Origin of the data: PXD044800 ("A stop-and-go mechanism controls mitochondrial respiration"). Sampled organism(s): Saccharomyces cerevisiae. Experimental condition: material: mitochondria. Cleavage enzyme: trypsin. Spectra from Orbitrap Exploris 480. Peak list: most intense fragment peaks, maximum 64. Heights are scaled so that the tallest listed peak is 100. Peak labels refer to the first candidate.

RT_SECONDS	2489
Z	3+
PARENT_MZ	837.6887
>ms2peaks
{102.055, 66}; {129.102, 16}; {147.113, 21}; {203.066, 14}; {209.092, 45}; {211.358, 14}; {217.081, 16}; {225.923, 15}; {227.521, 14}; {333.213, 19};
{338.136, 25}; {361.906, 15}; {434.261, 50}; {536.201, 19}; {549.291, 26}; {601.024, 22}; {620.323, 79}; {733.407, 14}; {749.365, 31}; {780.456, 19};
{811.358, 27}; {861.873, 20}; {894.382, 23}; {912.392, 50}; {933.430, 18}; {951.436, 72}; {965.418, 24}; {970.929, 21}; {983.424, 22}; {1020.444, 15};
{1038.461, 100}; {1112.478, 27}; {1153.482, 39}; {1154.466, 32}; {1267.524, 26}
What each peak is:
147.113	y1 +K
333.213	y3 +SV
434.261	y4 +T
549.291	y5 +D
620.323	y6 +A
749.365	y7 +E
951.436	y9 +DS
1038.461	y10 +S
1153.482	y11 +D
1267.524	y12 +N
129.102	y1-H2O
1020.444	y10-H2O
209.092	b2-H2O
338.136	b3-H2O
912.392	b8-H2O
983.424	b9-H2O
1112.478	b10-H2O
102.055	a1
203.066	internal DS
217.081	internal ES
Top hit: EPESEKETAENNDSDSEADTSVK
Assignment confidence: very likely, 90%
Modifications: none
Precursor error: +1.1 ppm
Backbone bonds with an ion: 10 of 22
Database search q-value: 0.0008
Neutral mass: 2510.044 Da
Order not fixed by the main ion series: E1-N11, D15-S16, S21-V22